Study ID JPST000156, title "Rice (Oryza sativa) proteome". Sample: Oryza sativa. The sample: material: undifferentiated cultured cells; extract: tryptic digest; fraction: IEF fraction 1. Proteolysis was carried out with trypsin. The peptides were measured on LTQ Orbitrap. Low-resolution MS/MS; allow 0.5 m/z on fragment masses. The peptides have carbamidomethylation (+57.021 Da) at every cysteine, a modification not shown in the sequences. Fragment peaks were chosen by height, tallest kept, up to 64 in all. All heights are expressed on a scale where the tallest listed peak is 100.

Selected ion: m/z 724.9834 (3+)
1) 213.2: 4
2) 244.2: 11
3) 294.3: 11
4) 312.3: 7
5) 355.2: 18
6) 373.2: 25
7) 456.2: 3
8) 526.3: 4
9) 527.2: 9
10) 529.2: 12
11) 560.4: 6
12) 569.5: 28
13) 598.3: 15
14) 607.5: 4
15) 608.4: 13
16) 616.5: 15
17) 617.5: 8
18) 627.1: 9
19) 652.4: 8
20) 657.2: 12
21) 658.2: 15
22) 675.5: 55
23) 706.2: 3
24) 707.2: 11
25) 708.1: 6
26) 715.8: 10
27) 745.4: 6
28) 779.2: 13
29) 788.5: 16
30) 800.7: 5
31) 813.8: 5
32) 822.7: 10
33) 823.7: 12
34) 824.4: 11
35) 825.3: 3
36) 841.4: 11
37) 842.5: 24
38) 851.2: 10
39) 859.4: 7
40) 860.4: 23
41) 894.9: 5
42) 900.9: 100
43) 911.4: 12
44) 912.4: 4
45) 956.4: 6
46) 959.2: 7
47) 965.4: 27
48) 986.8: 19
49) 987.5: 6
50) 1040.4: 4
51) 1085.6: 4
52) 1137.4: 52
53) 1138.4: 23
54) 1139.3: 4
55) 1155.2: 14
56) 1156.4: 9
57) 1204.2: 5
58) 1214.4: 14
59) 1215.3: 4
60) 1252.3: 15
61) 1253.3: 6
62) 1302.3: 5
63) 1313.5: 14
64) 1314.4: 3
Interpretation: AEPSAAAQDDEEVDESGVEPK (prob. 0.99)
Mods: none; Molecular formula: C88H137N23O41; Monoisotopic mass: 2171.9342 Da; Share of listed intensity explained: 53%; Protein: Nascent polypeptide associated complex alpha chain (Os01g0938900, Q7F347); Taxon: Oryza sativa; Precursor neutral mass: 2171.928 Da
Fragment ions: b18++ (900.9); b19++ (965.4); y3 (373.2); b17-H2O++ or y8-H2O (842.5); y8 (860.4); y19++ (986.8); y3-H2O (355.2); y14++ (788.5); y6 (616.5); b7 (598.3); b12 (1214.4); b13 (1313.5); b15++ or y14-H2O++ (779.2); y15++ (823.7); y5 (529.2); b13++ (657.2); y2 (244.2); b9 (841.4); b16++ (822.7); b6 (527.2); y16++ (859.4); b10 (956.4); y7 (745.4); b16-H2O++ (813.8); y17++ (894.9); b11 (1085.6); b12 13C (1215.3); b5 (456.2); b13 13C (1314.4)